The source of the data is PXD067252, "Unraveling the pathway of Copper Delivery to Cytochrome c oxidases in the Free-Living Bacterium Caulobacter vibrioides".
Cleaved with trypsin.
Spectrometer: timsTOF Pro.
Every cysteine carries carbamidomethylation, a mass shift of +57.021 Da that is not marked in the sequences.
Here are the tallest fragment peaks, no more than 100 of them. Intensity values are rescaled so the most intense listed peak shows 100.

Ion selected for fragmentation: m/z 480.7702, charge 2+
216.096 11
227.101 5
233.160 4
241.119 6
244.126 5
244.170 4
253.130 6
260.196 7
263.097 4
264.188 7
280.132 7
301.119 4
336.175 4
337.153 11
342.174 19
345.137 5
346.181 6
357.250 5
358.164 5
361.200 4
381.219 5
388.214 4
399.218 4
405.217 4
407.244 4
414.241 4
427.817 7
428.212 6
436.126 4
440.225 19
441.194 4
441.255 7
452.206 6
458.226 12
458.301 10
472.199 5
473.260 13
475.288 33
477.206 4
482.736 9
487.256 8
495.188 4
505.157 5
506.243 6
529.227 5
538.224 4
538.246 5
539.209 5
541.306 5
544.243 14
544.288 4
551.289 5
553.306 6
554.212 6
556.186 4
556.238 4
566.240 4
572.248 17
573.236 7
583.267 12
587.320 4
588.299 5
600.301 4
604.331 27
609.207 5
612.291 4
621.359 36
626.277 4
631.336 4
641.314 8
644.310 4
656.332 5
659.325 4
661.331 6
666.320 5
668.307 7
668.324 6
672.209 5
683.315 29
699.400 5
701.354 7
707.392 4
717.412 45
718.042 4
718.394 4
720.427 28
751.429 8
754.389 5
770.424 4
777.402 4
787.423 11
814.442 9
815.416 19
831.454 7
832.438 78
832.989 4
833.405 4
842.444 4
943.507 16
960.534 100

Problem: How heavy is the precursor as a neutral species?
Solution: 959.526 Da, i.e. (m/z − 1.00728) × 2.

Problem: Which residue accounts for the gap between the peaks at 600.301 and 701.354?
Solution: A residue mass of 101.048, that of threonine (T), matches the observed gap of 101.053.

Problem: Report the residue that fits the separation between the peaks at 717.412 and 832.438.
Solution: The gap equals 115.026 and corresponds to aspartate (D), which has a residue mass of 115.027.

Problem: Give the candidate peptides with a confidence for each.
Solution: KDLENTLK
Posterior probability: 99%

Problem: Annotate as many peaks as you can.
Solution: 960.534 is parent+, 832.438 is y7+, 717.412 is y6+, 475.288 is y4+, 604.331 is y5+, 342.174 is b6-H2O++, 815.416 is y7-NH3+, 458.226 is internal-LENT, 583.267 is b5-NH3+, 814.442 is b7+, 260.196 is y2+, 701.354 is b6+, 358.164 is internal-DLE, 244.126 is b2+, 699.400 is y6-H2O+, 227.101 is b2-NH3+, 600.301 is b5+